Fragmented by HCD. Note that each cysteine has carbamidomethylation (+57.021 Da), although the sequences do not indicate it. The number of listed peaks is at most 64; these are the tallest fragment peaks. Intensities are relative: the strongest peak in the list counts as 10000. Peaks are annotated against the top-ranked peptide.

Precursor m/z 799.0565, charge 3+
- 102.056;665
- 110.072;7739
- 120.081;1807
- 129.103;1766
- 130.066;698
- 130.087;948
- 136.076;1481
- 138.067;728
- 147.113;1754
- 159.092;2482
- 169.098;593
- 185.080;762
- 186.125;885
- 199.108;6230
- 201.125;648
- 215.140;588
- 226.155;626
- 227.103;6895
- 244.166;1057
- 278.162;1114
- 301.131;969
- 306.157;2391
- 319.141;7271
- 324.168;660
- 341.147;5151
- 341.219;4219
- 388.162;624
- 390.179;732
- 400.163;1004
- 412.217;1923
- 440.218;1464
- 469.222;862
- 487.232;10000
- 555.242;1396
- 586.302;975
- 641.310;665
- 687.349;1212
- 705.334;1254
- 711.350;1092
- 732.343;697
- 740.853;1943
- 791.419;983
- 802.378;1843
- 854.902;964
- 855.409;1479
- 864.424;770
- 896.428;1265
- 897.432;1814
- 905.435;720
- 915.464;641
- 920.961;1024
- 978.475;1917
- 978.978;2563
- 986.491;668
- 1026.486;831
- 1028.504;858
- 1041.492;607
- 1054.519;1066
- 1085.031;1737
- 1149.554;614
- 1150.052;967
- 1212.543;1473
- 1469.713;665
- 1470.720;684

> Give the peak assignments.
imm E (102.056), imm H (110.072), imm Y (136.076), PA internal (169.098), a2 (199.108), TV internal (201.125), IT internal (215.140), b2 (227.103), y2-H2O (301.131), PAH internal (306.157), y2 (319.141), b3 (341.147), y3 (390.179), b4 (440.218), y4-H2O (469.222), y4 (487.232), b5 (555.242), y5 (586.302), y6 (687.349), b12 2+ (705.334), b13-NH3 2+ (732.343), b13 2+ (740.853), y7 (802.378), b15 2+ (854.902), y15-H2O 2+ (855.409), y15 2+ (864.424), b16-H2O 2+ (896.428), b16 2+ (905.435), y8 (915.464), y16 2+ (920.961), y17 2+ (978.475), y17 2+ isotope (978.978), y9 (986.491), b9 (1054.519), y19 2+ (1085.031), y20 2+ (1149.554), y20 2+ isotope (1150.052)

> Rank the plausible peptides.
PENVDITREPEEALDTVPAHY
Est. probability: 99%

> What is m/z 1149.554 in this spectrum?
The peak at m/z 1149.554 is the ion y20 2+, which here means the last 20 residues (ENVDITREPEEALDTVPAHY), charge 2+.